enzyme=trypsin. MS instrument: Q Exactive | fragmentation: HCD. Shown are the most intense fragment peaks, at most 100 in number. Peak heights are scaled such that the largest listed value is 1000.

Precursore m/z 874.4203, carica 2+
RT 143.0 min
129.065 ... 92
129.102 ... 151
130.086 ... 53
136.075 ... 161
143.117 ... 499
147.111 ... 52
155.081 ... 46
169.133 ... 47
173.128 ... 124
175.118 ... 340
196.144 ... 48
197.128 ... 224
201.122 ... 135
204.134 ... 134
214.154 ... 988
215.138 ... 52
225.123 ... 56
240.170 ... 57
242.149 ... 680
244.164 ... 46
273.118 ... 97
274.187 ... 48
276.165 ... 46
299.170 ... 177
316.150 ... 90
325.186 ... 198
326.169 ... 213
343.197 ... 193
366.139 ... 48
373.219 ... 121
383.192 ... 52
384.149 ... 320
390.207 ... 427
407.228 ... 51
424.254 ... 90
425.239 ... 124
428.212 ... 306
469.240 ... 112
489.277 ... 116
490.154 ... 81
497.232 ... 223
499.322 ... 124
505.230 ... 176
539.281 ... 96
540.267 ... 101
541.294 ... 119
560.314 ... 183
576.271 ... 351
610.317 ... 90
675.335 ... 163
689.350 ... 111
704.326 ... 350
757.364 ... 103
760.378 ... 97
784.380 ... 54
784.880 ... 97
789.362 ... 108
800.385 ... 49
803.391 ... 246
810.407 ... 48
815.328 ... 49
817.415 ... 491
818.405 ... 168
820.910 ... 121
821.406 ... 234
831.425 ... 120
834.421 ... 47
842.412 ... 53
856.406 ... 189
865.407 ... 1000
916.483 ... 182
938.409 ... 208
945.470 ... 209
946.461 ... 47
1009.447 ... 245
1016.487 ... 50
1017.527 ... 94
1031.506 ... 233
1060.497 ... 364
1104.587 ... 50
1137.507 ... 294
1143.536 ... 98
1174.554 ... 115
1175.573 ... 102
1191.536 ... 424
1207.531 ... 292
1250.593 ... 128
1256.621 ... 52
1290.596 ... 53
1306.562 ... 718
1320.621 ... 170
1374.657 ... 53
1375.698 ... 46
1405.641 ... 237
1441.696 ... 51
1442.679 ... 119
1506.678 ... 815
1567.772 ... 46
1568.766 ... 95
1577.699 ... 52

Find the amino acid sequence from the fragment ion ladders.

Given a precursor m/z of 874.4203 and a charge of 2+, the neutral mass equals 1746.826 Da.

Beginning at water plus a proton (19.018), read the y ions from the C-terminus:
y1 175.118: +156.100 = R
y2 274.187: +99.069 = V
y 489.277: +215.090 = tentatively N + T, or Q + S, order unknown
y 560.314: +71.037 = A
y 689.350: +129.036 = E
y 803.391: +114.041 = N
y 945.470: +142.079 = tentatively A + A
y 1060.497: +115.027 = D
y 1207.531: +147.034 = M(+15.99)
y 1320.621: +113.090 = L/I
y 1506.678: +186.057 = tentatively A + D, or E + G, order unknown
y 1577.699: +71.021 = A
Gap between the last y ion and the whole peptide (MH+): 170.13 = L/I with the terminal +57.02

b ions read from the N-terminal end; the starting point is a proton (1.007):
b2 242.149: +241.142 = tentatively L/I + Q, order unknown
b3 299.170: +57.021 = G
b4 428.212: +129.042 = E
b5 541.294: +113.082 = L/I

That gives [Carbamidomethyl]-LAGELM[Oxidation]D[gap 142.079]NEA[gap 215.090]VR; these steps do not settle the rest. L is written for L/I.

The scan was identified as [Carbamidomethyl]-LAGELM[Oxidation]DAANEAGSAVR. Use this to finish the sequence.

Gap 142.079 -> AA (142.074)
Gap 215.090 -> GSA (215.091)
The whole peptide comes to 1746.821 Da, against 1746.826 measured.

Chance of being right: 85%
Ions assigned: 143.117 -> a1; 175.118 -> y1; 214.154 -> a2; 242.149 -> b2; 274.187 -> y2; 299.170 -> b3; 428.212 -> b4; 489.277 -> y5; 541.294 -> b5; 560.314 -> y6; 689.350 -> y7; 757.364 -> y16-64^2+; 789.362 -> y16^2+; 803.391 -> y8; 842.412 -> p-64^2+; 865.407 -> p-18^2+; 945.470 -> y10; 1060.497 -> y11; 1143.536 -> y12-64; 1207.531 -> y12; 1256.621 -> y13-64; 1320.621 -> y13; 1442.679 -> y15-64; 1506.678 -> y15; 1577.699 -> y16